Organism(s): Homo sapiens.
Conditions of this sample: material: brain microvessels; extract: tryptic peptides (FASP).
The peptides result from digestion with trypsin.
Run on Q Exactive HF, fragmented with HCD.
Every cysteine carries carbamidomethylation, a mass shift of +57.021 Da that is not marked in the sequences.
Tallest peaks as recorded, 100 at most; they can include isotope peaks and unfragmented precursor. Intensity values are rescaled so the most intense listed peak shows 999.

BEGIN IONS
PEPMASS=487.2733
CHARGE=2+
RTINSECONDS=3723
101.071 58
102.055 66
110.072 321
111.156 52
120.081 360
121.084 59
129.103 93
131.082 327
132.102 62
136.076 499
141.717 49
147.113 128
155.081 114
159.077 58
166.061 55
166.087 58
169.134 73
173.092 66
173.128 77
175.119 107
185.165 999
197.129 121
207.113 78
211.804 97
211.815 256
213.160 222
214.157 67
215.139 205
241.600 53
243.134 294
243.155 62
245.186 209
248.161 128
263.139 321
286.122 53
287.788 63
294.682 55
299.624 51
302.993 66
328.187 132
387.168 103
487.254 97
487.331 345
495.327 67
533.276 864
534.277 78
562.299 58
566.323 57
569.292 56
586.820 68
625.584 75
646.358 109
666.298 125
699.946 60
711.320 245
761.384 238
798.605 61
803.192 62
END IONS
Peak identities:
- 147.113: y1
- 248.161: y2
- 533.276: y5
- 646.358: y6
- 761.384: y7
- 213.160: b2
- 328.187: b3
- 129.103: y1-18
- 185.165: a2
- 286.122: internal PGM
- 387.168: internal PGMT
- 534.277: y5 M+1
Interpretation: LVDLPGMTK (prob. 99%)
Modifications: none
Theoretical neutral mass: 972.5314 Da
Intensity explained: 35%
Bonds covered: 5 of 8
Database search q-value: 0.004
Measured neutral mass: 972.532 Da
Residues the ladder does not order: L1-V2, P5-M7